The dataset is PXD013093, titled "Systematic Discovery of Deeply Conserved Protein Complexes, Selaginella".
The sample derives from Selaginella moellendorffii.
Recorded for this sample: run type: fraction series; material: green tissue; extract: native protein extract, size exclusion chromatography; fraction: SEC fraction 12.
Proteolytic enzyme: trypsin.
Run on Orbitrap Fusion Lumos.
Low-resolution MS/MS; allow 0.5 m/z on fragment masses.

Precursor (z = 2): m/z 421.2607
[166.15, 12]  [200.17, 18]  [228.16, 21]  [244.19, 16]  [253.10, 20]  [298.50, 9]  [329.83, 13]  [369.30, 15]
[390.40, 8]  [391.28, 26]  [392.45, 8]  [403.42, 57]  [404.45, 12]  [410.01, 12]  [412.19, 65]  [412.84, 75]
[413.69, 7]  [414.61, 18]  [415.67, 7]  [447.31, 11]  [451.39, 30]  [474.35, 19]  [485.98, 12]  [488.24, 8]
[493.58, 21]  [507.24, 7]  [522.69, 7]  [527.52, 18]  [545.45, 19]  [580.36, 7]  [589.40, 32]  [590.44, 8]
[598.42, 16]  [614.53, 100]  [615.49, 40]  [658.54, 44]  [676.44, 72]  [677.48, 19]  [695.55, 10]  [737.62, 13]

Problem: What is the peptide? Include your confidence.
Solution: {"NLSIGIPK": "98%"}

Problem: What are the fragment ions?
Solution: 200.17 a_2, 228.16 b_2, 244.19 y_2, 412.19 prec-18^2, 414.61 y_4, 527.52 y_5, 580.36 b_6-18, 598.42 b_6, 614.53 y_6, 615.49 y_6 isotope, 695.55 b_7

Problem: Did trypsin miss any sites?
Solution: No.

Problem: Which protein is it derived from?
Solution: Uncharacterized protein (SELMODRAFT_402546, D8QR09), residues 129 to 136; number of other genes with the same peptide: 1.

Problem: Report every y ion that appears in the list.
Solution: y2, y4, y5 and y6.